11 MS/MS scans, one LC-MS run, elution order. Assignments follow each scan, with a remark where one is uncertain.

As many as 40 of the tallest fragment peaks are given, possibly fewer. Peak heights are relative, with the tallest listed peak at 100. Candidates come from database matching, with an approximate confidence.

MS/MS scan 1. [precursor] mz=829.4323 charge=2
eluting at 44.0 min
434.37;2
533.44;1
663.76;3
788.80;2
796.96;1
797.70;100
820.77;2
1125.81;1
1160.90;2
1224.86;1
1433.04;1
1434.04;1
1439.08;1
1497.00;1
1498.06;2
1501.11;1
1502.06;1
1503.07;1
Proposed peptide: (tmtpro)-EVSNFTM(ox)GSPLR
Conf.: tentative, 60%
Alternatives: something unlisted, tentative, 40%
Precursor neutral mass: 1656.850 Da
Peak assignments: nothing assigned

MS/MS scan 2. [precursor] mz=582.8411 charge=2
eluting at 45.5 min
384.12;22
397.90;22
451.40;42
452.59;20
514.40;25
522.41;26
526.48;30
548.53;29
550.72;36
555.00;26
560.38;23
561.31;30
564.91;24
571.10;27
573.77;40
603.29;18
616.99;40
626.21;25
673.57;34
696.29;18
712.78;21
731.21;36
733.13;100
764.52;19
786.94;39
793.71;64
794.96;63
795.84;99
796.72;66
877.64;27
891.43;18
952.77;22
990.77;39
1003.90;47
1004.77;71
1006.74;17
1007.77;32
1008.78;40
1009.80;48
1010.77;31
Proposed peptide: (tmtpro)-EQMALLR
Conf.: fair, 70%
Alternatives: (tmtpro)-EALQMLR, speculative, 20%
Different peptides fit this precursor.
Precursor neutral mass: 1163.668 Da
Peak assignments under the best match:
573.77 → prec-H2O++
603.29 → y5
764.52 → b4
877.64 → b5
990.77 → b6

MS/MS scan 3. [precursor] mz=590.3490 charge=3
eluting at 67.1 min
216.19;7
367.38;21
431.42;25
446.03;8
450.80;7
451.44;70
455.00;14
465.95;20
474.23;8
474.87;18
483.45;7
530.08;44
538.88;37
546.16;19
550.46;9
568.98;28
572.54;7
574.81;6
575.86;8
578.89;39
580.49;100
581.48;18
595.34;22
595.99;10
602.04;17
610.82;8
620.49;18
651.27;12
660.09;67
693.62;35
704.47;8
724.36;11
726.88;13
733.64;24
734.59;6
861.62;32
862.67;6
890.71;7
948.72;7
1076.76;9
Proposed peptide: (tmtpro)-ISDIQSQLEK(tmtpro)
Conf.: firm, 99%
Alternatives: -
Modifications: a TMTpro tag on the N-terminus and a TMTpro tag on K10 | Species: Homo sapiens | Precursor neutral mass: 1768.025 Da
Peak assignments:
367.38 → b4++
431.42 → b5++
446.03 → y5-H2O++
451.44 → y1
455.00 → y5++
465.95 → b6-H2O++
474.87 → b6++
530.08 → b7-H2O++
538.88 → b7++
580.49 → y2
581.48 → y2 M+1
595.34 → b8++
620.49 → b3
660.09 → b9++
693.62 → y3
733.64 → b4
734.59 → b4 M+1
861.62 → b5
862.67 → b5 M+1
890.71 → y5-H2O
948.72 → b6
1076.76 → b7

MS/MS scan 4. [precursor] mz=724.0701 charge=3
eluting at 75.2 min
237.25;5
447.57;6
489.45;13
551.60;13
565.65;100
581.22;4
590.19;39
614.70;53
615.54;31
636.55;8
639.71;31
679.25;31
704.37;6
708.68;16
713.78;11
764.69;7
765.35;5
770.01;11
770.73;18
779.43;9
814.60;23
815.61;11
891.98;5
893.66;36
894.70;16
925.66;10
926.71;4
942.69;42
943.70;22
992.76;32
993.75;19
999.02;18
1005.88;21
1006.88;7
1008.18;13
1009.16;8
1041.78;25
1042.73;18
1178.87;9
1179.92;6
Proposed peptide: (tmtpro)-AIFQEVHVQSLPQVDR
Conf.: firm, 99%
Alternatives: -
Modifications: a TMTpro tag on the N-terminus | Species: Homo sapiens | Precursor neutral mass: 2169.188 Da
Peak assignments:
447.57 → b5++
489.45 → b2
565.65 → b7++
581.22 → y10-H2O++
590.19 → y10++
614.70 → b8++ or y5
636.55 → b3
639.71 → y11++
679.25 → b9++
704.37 → y12++
713.78 → b10-H2O++
764.69 → b4
770.01 → b11-H2O++
779.43 → b11++
814.60 → y7
815.61 → y7 M+1
891.98 → b13++
893.66 → b5
894.70 → b5 M+1
925.66 → y8-NH3
926.71 → y8-NH3 M+1
942.69 → y8
943.70 → y8 M+1
992.76 → b6
993.75 → b6 M+1
999.02 → b15++
1041.78 → y9
1042.73 → y9 M+1
1178.87 → y10
1179.92 → y10 M+1

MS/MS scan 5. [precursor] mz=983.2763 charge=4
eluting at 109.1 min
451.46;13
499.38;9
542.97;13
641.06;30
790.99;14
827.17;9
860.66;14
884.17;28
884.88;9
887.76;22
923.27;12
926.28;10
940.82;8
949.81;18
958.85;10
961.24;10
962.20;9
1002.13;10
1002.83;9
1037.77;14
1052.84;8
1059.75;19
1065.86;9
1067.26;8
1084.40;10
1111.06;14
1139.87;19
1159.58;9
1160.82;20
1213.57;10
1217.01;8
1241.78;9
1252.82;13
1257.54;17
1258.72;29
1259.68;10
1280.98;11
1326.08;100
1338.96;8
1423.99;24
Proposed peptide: (tmtpro)-LELAEHSPVPAGFGFSAAAGEMSDEEIK(tmtpro)K(tmtpro)
Conf.: firm, 99%
Alternatives: -
Modifications: a TMTpro tag on the N-terminus, a TMTpro tag on K28 and a TMTpro tag on K29 | Species: Homo sapiens | Precursor neutral mass: 3929.076 Da
Peak assignments:
451.46 → y1
542.97 → b7++
641.06 → b9++
827.17 → b13++
860.66 → b5
887.76 → y10++
923.27 → y11++
958.85 → y12++
1037.77 → y14++
1111.06 → y15++
1139.87 → y16++
1160.82 → b28+++
1213.57 → y17++
1241.78 → y18++
1252.82 → a9
1280.98 → b9
1326.08 → y20++
1338.96 → b24++
1423.99 → y22++

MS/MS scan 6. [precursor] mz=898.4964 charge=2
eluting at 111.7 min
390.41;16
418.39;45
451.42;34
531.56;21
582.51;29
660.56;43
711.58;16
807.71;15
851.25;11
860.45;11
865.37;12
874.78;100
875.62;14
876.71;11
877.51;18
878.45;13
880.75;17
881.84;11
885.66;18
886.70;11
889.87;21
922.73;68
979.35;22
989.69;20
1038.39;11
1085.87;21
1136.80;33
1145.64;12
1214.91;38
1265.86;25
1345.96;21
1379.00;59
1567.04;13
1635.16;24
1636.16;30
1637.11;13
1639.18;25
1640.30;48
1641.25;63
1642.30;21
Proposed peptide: (tmtpro)-ILEFDYEMK(tmtpro)
Conf.: firm, 99%
Alternatives: -
Modifications: a TMTpro tag on the N-terminus and a TMTpro tag on K9 | Species: Homo sapiens | Precursor neutral mass: 1794.978 Da
Peak assignments:
390.41 → a1
418.39 → b1
451.42 → y1
531.56 → b2
582.51 → y2
660.56 → b3
711.58 → y3
807.71 → b4
874.78 → y4
875.62 → y4 M+1
889.87 → prec-H2O++
922.73 → b5
989.69 → y5
1085.87 → b6
1136.80 → y6
1214.91 → b7
1265.86 → y7
1345.96 → b8
1379.00 → y8

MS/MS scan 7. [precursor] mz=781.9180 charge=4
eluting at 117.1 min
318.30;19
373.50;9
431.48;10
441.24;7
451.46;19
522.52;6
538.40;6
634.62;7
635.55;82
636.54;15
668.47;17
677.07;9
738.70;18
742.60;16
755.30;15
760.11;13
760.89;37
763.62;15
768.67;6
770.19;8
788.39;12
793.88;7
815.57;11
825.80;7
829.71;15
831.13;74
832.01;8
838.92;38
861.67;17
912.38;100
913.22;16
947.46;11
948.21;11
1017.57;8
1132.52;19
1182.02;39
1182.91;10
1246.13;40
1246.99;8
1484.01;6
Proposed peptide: (tmtpro)-HREDIEDYISLFPLDDVQPSK(tmtpro)
Conf.: good, 90%
Alternatives: -
Modifications: a TMTpro tag on the N-terminus and a TMTpro tag on K21 | Species: Homo sapiens | Precursor neutral mass: 3123.643 Da
Peak assignments:
318.30 → y3++
451.46 → y1
538.40 → y2
635.55 → y3
636.54 → y3 M+1
738.70 → b9++
755.30 → b16+++
763.62 → y4
788.39 → b17+++
825.80 → y12++
829.71 → b11-H2O++
831.13 → b18+++
838.92 → b11++
912.38 → b12++
1132.52 → b16++
1182.02 → b17++

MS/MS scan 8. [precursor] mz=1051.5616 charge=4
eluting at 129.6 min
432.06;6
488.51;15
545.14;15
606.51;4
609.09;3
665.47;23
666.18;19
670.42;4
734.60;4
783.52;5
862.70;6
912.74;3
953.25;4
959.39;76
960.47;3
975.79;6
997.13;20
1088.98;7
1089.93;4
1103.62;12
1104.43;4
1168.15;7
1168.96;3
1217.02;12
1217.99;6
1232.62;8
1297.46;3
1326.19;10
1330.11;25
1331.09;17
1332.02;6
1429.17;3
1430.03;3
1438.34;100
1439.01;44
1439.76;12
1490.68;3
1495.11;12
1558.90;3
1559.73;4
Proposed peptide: (tmtpro)-STLQQLLQLPQGEEEIPEQIANTETTEDVK(tmtpro)GR
Conf.: good, 90%
Alternatives: -
Modifications: a TMTpro tag on the N-terminus and a TMTpro tag on K30 | Species: Homo sapiens | Precursor neutral mass: 4202.217 Da
Peak assignments:
488.51 → b6++
545.14 → b7++
606.51 → b3
665.47 → b9++
734.60 → b4
862.70 → b5
975.79 → b6
1088.98 → b7
1089.93 → b7 M+1
1217.02 → b8
1217.99 → b8 M+1
1232.62 → y19++
1326.19 → b21++
1330.11 → b9
1331.09 → b9 M+1
1439.76 → y10

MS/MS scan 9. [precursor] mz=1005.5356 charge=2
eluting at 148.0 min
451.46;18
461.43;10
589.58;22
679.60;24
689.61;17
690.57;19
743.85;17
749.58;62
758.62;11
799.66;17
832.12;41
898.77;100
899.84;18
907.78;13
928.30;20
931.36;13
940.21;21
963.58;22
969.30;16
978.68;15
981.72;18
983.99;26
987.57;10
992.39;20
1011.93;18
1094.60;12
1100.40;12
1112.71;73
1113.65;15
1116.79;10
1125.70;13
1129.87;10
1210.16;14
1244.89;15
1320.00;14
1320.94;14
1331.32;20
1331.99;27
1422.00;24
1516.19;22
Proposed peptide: (tmtpro)-GVQPLVIC(cam)DGTAFSEL
Conf.: good, 90%
Alternatives: -
Modifications: a TMTpro tag on the N-terminus and carbamidomethylation on C8 | Species: Homo sapiens | Precursor neutral mass: 2009.057 Da
Peak assignments:
461.43 → b2
589.58 → b3
799.66 → b5
898.77 → b6
899.84 → b6 M+1
1011.93 → b7
1112.71 → y10
1113.65 → y10 M+1
1422.00 → y13

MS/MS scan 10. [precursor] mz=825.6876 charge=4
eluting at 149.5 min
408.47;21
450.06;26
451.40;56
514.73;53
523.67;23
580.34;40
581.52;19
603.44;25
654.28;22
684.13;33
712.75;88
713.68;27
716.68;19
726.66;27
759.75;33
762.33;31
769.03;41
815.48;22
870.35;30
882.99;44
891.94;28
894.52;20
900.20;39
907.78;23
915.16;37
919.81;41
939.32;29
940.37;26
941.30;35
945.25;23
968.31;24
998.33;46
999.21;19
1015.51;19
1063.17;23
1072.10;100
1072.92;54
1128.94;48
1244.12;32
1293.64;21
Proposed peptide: (tmtpro)-ANILVTELFDTELIGEGALPSYEHAHR
Conf.: good, 90%
Alternatives: -
Modifications: a TMTpro tag on the N-terminus | Species: Homo sapiens | Precursor neutral mass: 3298.721 Da
Peak assignments:
408.47 → b5++
603.44 → b3
684.13 → y12++
712.75 → y13++
716.68 → b4
769.03 → y14++
815.48 → b5
882.99 → b13++
939.32 → b14++
998.33 → y18++

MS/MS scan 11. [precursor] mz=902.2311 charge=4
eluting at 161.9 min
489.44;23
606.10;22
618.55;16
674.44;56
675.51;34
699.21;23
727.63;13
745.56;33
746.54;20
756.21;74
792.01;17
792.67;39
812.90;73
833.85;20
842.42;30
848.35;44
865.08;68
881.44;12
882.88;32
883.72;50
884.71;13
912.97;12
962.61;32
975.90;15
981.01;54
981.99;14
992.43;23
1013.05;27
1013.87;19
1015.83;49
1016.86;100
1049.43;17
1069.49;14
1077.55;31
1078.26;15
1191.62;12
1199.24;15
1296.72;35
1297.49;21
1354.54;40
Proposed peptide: (tmtpro)-ALPQSVDPLDIETVEAINWGLDSYSHK(tmtpro)
Conf.: good, 90%
Alternatives: -
Modifications: a TMTpro tag on the N-terminus and a TMTpro tag on K27 | Species: Homo sapiens | Precursor neutral mass: 3604.895 Da
Peak assignments:
489.44 → b2
606.10 → y8++
699.21 → y9++
727.63 → b11++
756.21 → y10++ or y17+++
792.01 → b12++
842.42 → b13++
848.35 → y12++
992.43 → b16++
1015.83 → b7

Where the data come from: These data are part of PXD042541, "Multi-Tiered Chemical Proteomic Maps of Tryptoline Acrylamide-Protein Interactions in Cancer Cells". The specimen is from Homo sapiens. Conditions of this sample: strain: Ramos; material: cells. Digestion of the proteins employed trypsin. The spectra were recorded with CID fragmentation. Expect fragment mass errors of up to 0.5 m/z.